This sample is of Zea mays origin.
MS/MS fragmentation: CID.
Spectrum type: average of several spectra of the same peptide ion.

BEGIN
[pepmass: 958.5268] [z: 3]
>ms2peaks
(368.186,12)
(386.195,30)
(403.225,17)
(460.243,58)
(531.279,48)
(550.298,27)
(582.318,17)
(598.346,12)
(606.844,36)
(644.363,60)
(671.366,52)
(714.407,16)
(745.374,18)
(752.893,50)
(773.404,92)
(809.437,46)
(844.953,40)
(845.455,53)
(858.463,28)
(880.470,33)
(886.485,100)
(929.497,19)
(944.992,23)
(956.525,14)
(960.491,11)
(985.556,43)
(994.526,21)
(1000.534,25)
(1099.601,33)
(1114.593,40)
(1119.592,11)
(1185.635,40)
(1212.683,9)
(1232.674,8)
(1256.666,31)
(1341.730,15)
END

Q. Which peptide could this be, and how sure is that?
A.
#1 VGTGAPVYLAAVLEYLAAEVLELAGNAAK [99%]

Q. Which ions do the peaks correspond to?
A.
403.225,y4
460.243,y5
531.279,y6
644.363,y7
773.404,y8
886.485,y9
985.556,y10
1114.593,y11
1185.635,y12
1256.666,y13
386.195,b5
582.318,b7
745.374,b8
858.463,b9
929.497,b10
1000.534,b11
1099.601,b12
1212.683,b13
1341.730,b14
368.186,b5-H2O

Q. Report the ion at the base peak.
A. The identity of the m/z 886.485 peak is y9: the last 9 residues (LELAGNAAK), charge 1+.